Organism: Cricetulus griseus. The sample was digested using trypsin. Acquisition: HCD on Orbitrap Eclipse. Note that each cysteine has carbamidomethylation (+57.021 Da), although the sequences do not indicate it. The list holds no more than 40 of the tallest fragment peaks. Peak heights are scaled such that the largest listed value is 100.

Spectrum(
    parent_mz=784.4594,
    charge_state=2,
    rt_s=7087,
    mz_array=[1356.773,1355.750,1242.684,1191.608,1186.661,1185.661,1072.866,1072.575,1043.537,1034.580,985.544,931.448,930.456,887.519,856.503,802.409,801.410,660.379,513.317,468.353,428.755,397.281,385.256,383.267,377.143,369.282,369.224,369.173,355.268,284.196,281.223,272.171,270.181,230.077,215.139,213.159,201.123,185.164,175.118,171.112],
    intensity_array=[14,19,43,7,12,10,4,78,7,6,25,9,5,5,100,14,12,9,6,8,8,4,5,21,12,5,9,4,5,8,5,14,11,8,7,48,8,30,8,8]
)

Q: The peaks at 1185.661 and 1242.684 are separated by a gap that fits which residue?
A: Taking the difference yields 57.023, in agreement with glycine (G), residue mass 57.021.

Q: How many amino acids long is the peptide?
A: The peptide has 14 residues.

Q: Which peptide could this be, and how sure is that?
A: VLLGLSEPVFQLPR
ID confidence: confident

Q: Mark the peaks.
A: y1 175.118 | y2 272.171 | y3 385.256 | y4 513.317 | y5 660.379 | y7 856.503 | y7(2+) 428.755 | y8 985.544 | y9 1072.575 | y10 1185.661 | y11 1242.684 | y12 1355.750 | b2 213.159 | b4 383.267 | a2 185.164 | a4 355.268 | int LG 171.112 | int LS 201.123 | int LLG 284.196 | int LLGL 397.281 | y10+i 1186.661
Looks chimeric with: NDFFLEGPFMPPR [z=2] - b2 230.077 | y3 369.224 | b3 377.143 | y7 801.410 | y9 1043.537